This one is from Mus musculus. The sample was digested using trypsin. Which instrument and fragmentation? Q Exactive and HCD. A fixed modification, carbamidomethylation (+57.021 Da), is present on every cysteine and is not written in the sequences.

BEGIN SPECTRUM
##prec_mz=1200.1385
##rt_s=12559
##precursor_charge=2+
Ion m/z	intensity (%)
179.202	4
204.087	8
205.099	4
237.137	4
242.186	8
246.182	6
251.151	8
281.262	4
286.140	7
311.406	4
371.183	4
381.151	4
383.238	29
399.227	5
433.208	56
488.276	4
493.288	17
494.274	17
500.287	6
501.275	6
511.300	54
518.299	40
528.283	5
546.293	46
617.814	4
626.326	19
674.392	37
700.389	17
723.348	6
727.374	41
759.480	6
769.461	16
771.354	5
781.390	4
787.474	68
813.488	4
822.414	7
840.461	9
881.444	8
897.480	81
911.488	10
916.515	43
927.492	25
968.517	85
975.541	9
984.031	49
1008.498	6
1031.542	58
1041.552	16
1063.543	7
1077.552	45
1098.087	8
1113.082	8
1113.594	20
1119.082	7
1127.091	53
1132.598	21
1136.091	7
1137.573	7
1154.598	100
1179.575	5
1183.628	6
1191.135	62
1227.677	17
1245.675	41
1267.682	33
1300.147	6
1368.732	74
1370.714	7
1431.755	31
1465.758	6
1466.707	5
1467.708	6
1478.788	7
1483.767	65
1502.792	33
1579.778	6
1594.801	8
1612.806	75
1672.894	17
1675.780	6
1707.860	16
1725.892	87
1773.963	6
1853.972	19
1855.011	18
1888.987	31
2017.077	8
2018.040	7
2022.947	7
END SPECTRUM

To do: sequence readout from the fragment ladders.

The 2+ precursor at m/z 1200.1385 corresponds to a neutral mass of 2398.262 Da.

Reading from the C-terminal end, the y series starts at water plus a proton (19.018):
y2 246.182: +227.164 = a gap that fits K + V (order open)
y3 383.238: +137.056 = H
y4 511.300: +128.062 = Q
y5 626.326: +115.026 = D
y6 727.374: +101.048 = T
y7 840.461: +113.087 = L/I
y8 897.480: +57.019 = G
y9 968.517: +71.037 = A
y10 1154.598: +186.081 = W
y11 1267.682: +113.084 = L/I
y12 1368.732: +101.050 = T
y13 1483.767: +115.035 = D
y14 1612.806: +129.039 = E
y15 1725.892: +113.086 = L/I
y16 1853.972: +128.080 = K
Going from the last y ion to the whole peptide (MH+): 545.30 = a stretch that the mass alone does not identify

b ladder (N-terminus first), start = proton (1.007):
b2 205.099: +204.092 = a gap that fits F + G (order open)
b4 433.208: +228.109 = a gap that fits D + L/I, or E + V, or M + P (order open)
b5 546.293: +113.085 = L/I
b6 674.392: +128.099 = K
b7 787.474: +113.082 = L/I
b8 916.515: +129.041 = E
b9 1031.542: +115.027 = D
b10 1132.598: +101.056 = T
b11 1245.675: +113.077 = L/I
b12 1431.755: +186.080 = W
b13 1502.792: +71.037 = A
b15 1672.894: +170.102 = a gap that fits A + V, or G + L/I (order open)
b17 1888.987: +216.093 = a gap that fits D + T, or E + S (order open)

What the steps support is [gap 204.092][gap 228.109]LKLEDTLWAGLTDQH[gap 227.164]; they leave the rest open. Read L as L or I.

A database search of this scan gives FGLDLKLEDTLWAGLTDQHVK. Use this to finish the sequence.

204.092 Da is FG, whose residues add up to 204.090.
228.109 Da is LD, whose residues add up to 228.111.
227.164 Da is VK, whose residues add up to 227.163.
The peptide's calculated mass is 2398.253 Da.

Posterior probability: 98%
What each peak is: y2 at 246.182; y3 at 383.238; y4 at 511.300; y5 at 626.326; y6 at 727.374; y7 at 840.461; y8 at 897.480; y9 at 968.517; y10 at 1154.598; y11 at 1267.682; y12 at 1368.732; y13 at 1483.767; y14 at 1612.806; y15 at 1725.892; y16 at 1853.972; y16²⁺ at 927.492; y17²⁺ at 984.031; y18²⁺ at 1041.552; y19²⁺ at 1098.087; b2 at 205.099; b4 at 433.208; b5 at 546.293; b6 at 674.392; b7 at 787.474; b8 at 916.515; b9 at 1031.542; b10 at 1132.598; b11 at 1245.675; b12 at 1431.755; b13 at 1502.792; b15 at 1672.894; b16 at 1773.963; b17 at 1888.987; b19²⁺ at 1077.552; b20²⁺ at 1127.091; y4-H2O at 493.288; y4-NH3 at 494.274; y10-NH3 at 1137.573; y13-H2O at 1465.758; y14-H2O at 1594.801; y15-H2O at 1707.860; b5-H2O at 528.283; b7-H2O at 769.461; b11-H2O at 1227.677; a5 at 518.299; a7 at 759.480; p-H2O²⁺ at 1191.135; int. HV at 237.137; int. LK at 242.186; int. GLD at 286.140; int. DQH at 381.151; int. GLDL at 399.227